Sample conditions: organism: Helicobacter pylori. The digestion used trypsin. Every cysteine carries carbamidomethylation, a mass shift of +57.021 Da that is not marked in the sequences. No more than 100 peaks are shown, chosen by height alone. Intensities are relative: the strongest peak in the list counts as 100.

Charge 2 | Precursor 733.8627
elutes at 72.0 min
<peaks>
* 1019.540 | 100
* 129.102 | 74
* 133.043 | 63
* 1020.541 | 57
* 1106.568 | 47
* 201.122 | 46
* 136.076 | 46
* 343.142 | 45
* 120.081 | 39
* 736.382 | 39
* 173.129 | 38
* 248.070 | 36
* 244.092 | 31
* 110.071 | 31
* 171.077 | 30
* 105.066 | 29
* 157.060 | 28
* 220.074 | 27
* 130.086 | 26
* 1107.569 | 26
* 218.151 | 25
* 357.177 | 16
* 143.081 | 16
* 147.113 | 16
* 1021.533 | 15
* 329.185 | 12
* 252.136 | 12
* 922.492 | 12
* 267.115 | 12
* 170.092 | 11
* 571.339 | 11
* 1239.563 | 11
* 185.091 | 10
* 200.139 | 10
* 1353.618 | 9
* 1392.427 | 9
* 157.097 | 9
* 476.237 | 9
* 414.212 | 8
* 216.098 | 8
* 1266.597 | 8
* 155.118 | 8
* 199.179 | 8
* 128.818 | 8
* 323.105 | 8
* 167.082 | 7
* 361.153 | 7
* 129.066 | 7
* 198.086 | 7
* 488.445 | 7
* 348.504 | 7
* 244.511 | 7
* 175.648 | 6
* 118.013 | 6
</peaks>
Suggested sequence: ISCSPSVFLEEAK - 99%
Calculated monoisotopic mass: 1465.7123 Da
Precursor error: -1.0 ppm
Bond coverage: 9 of 12
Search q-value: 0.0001
Precursor neutral mass: 1465.711 Da
Fragment assignments:
ion	m/z
y9	1019.54
y1-18	129.10
C(cam) immonium	133.04
y9 M+1	1020.54
y10	1106.57
b2	201.12
b3-18	343.14
F immonium	120.08
y6	736.38
a2	173.13
internal SC	248.07
internal SC-28	220.07
y1-17	130.09
y10 M+1	1107.57
y2	218.15
y1	147.11
y3-18	329.19
y8	922.49
internal SP	185.09
y2-18	200.14
y12	1353.62
internal SP-28	157.10
y4	476.24
y11	1266.60
internal SP-18	167.08
b3	361.15